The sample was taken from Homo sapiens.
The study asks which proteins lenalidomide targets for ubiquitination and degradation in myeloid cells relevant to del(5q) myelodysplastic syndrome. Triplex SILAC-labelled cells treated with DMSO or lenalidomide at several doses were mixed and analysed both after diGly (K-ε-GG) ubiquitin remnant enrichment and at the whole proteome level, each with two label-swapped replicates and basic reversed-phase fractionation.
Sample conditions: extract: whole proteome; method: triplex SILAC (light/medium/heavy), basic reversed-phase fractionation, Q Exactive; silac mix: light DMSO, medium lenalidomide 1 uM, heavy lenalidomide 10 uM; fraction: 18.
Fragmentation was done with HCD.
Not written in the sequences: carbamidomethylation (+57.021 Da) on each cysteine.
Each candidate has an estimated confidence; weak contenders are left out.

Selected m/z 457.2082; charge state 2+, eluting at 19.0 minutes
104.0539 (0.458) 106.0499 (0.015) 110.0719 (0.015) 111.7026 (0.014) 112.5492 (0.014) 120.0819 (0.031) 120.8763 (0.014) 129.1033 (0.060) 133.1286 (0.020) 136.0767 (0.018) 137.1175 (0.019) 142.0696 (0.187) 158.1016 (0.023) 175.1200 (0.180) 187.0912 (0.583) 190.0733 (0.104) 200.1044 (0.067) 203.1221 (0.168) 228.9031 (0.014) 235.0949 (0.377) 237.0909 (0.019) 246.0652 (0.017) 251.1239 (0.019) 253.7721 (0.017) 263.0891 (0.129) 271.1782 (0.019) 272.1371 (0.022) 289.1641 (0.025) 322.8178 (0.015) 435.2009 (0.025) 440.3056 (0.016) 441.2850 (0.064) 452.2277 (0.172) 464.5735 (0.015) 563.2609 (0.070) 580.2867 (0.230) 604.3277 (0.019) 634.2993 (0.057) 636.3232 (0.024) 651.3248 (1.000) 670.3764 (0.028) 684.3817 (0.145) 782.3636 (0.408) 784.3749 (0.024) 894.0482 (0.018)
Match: MMAQYNR 99%
Formula: C37H60N12O11S2
Precursor mass error: +7.9 ppm
Share of listed intensity explained: 65%
From protein: Stress-induced-phosphoprotein 1 (STIP1, P31948)
Organism: Homo sapiens
Precursor neutral mass: 912.402 Da
Peaks accounted for: 104.0539 = Imm-M, 136.0767 = Imm-Y, 175.1200 = y1, 200.1044 = int. AQ, 235.0949 = a2, 263.0891 = b2, 272.1371 = y2-NH3, 289.1641 = y2, 435.2009 = y3-NH3, 452.2277 = y3, 563.2609 = y4-NH3, 580.2867 = y4, 634.2993 = y5-NH3, 651.3248 = y5, 782.3636 = y6